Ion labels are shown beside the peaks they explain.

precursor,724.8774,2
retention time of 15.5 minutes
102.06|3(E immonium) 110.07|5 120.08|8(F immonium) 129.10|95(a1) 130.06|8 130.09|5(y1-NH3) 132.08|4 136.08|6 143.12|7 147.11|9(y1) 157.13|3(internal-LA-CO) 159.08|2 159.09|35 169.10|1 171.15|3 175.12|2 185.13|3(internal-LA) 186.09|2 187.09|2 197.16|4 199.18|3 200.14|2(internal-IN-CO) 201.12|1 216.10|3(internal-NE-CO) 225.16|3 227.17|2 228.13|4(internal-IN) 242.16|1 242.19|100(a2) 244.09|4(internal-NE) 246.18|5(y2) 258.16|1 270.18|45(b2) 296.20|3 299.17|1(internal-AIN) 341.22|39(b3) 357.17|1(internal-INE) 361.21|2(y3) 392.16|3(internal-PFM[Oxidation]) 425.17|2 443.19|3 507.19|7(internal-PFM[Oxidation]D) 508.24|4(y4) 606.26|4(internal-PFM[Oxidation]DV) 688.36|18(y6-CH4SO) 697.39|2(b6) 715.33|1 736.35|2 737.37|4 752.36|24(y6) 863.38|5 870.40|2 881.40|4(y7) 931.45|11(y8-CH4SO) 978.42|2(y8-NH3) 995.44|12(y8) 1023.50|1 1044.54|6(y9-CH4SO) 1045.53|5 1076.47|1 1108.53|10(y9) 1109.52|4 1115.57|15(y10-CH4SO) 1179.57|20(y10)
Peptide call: [Carbamidomethyl]-VLAINEPFM[Oxidation]DVK, moderate
Measured neutral mass: 1447.740 Da

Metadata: Organisms in this study: Dictyostelium discoideum and Salmonella enterica subsp. enterica serovar Typhimurium str. 14028S. The sample: fraction: gel slice 7. Enzymatic digestion was performed using trypsin. Note that the data were acquired on Q Exactive with HCD fragmentation.